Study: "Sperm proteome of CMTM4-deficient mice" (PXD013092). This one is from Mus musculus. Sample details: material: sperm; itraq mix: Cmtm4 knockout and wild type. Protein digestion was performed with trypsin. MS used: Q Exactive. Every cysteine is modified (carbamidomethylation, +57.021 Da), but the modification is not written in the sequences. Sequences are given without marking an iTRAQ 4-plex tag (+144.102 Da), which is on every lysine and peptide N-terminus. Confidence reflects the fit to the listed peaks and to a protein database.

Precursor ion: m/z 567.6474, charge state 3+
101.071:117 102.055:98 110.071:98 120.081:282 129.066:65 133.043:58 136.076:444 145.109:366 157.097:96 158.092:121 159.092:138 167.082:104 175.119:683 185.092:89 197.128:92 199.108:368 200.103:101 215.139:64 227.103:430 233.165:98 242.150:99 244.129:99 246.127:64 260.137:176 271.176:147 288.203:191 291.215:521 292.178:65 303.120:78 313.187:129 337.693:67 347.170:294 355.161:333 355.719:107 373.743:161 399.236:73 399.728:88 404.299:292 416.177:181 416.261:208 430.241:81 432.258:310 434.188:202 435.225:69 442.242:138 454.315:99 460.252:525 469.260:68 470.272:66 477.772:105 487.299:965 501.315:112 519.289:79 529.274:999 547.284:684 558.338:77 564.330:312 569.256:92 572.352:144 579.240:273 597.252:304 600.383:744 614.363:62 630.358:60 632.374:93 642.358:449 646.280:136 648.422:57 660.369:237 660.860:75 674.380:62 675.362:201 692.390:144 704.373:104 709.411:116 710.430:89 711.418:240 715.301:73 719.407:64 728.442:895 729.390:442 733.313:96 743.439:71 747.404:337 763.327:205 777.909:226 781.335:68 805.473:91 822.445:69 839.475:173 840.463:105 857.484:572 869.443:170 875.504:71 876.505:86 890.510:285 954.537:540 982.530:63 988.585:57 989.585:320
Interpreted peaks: y1 +R 175.12 | y2 +L 288.20 | y3 +Q 416.26 | y4 +A 487.30 | y5 +L 600.38 | y6 +Q 728.44 | y7 +E 857.48 | y8 +P 954.54 | y8²⁺ 477.77 | b1 +D 260.14 | b2 +S 347.17 | b3 +I 460.25 | b4 +S 547.28 | b5 +L 660.37 | b6 +S 747.40 | y1-NH3 158.09 | y2-NH3 271.18 | y3-NH3 399.24 | y4-NH3 470.27 | y5-NH3²⁺ 292.18 | y6-NH3 711.42 | y7-H2O 839.48 | y7-NH3 840.46 | y8-NH3²⁺ 469.26 | b3-H2O 442.24 | b4-H2O 529.27 | b5-H2O 642.36 | b6-H2O 729.39 | a3 432.26 | a4 519.29 | a5 632.37 | a6 719.41 | int SP-CO 157.10 | int SP-H2O 167.08 | int SP 185.09 | int PE-CO 199.11 | int AQ 200.10 | int PE 227.10 | int QL 242.15 | int QLA 313.19 | int PEQ 355.16 | Q immonium 101.07 | E immonium 102.06 | tag ion 145.11
Possible sequences: {"DSISLSPEQLAQLR": "99%"}
Calculated mass: 1699.9226 Da
Precursor mass error: -1.3 ppm
Cleavages seen: 13 of 13
From protein: Carbonic anhydrase 1 (Ca1, P13634)
Residues: 215-228
Protein's organism: Mus musculus